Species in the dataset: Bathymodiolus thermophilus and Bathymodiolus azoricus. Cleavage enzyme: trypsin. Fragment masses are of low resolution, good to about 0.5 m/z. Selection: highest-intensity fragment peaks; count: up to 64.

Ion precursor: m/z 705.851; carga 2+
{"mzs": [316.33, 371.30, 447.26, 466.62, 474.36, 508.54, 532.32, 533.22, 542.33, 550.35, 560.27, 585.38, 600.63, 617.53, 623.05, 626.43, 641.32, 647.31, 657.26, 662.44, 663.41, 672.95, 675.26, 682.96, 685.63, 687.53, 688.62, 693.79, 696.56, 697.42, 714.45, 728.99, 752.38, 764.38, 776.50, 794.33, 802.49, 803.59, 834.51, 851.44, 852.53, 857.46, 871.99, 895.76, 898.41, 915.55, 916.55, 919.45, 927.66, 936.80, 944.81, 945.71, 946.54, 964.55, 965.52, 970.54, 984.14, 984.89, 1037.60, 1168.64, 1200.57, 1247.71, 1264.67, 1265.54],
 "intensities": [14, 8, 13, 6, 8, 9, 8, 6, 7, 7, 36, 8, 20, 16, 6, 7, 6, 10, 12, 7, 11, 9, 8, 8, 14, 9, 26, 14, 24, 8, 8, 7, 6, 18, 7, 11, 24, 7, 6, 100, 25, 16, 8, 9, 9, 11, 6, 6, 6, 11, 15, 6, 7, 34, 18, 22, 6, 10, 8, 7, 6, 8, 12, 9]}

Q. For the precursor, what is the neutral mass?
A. The expression (m/z − 1.00728) × 2 evaluates to 1409.687 Da.

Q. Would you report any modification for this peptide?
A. None to report.

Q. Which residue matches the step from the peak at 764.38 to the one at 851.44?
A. For a gap of 87.06, the match is serine (S), with residue mass 87.03.

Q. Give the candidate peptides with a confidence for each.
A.
1) SDLMISFNENIK: 0.99

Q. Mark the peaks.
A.
316.33: b3
447.26: b4
532.32: a5
542.33: b5-H2O
560.27: b5
647.31: b6
662.44: y11++
764.38: y6
776.50: b7-H2O
794.33: b7
834.51: y7-NH3
851.44: y7
852.53: y7 isotope
946.54: y8-H2O
964.55: y8
965.52: y8 isotope
1037.60: b9
1264.67: b11
1265.54: b11 isotope

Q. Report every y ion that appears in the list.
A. y6, y7, y8 and y11.

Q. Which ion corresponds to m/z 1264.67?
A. That's b11 at m/z 1264.67, in other words the first 11 residues (SDLMISFNENI), charge 1+.

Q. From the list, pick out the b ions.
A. b3, b4, b5, b6, b7, b9 and b11.